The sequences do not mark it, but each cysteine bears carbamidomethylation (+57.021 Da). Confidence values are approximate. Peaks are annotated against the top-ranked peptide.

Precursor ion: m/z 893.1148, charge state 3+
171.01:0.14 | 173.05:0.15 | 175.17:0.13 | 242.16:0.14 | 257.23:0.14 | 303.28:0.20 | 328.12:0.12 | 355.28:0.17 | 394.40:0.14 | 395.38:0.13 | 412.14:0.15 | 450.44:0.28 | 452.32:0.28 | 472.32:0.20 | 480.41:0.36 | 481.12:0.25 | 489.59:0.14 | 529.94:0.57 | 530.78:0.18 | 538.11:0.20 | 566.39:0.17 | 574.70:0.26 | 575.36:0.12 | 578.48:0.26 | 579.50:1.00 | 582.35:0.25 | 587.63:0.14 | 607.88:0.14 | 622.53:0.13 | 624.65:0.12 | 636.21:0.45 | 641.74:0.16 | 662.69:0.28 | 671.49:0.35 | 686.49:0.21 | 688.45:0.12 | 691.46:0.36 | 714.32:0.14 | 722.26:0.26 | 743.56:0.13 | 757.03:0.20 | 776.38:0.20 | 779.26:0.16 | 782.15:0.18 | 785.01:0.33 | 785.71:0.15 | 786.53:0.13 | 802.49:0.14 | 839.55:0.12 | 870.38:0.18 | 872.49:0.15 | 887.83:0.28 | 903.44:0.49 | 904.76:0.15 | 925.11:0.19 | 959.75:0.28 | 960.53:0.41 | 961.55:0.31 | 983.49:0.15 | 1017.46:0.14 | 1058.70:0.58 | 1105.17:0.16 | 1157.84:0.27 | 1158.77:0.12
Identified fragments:
- 175.17: y(1) +R
- 303.28: y(2) +Q
- 450.44: y(3) +M[Oxidation]
- 578.48: y(4) +Q
- 691.46: y(5) +L
- 903.44: y(7) +PD
- 452.32: y(7)++
- 960.53: y(8) +G
- 686.49: b(6)
- 959.75: b(9) +DSA
- 480.41: b(9)++
- 1058.70: b(10) +V
- 529.94: b(10)++
- 1157.84: b(11) +V
- 579.50: b(11)++
- 636.21: b(12)++ +L
- 671.49: b(13)++ +A
- 722.26: b(14)++ +T
- 662.69: b(13)-H2O++
- 785.01: b(16)-H2O++
- 961.55: y(8) iso1
- 1158.77: b(11) iso1
Peptide: TTDRLVDSAVVLATSGMGPDLQM[Oxidation]QR - 99%
Mods: oxidation on M23 | Elemental formula: C110H189N33O40S2 | Monoisotopic mass: 2676.3211 Da | Mass error: +0.5 ppm | Share of listed intensity explained: 53% | Bond coverage: 14 of 24 | Source protein: Chaperone protein HtpG (htpG, A9W1H7) | Protein positions: 520-544 | Precursor neutral mass: 2676.323 Da | Stretches of unproven order: T1-V6, D7-A9, S15-M17, P19-D20

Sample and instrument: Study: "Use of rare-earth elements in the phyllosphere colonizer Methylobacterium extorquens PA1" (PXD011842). Derived from Methylorubrum extorquens PA1. The sample: strain: PA1; material: bacterial cells. Enzyme used for proteolysis: trypsin. Instrument = Orbitrap Fusion; fragmentation = HCD. Fragments were measured at unit resolution, so match them within 0.5 m/z.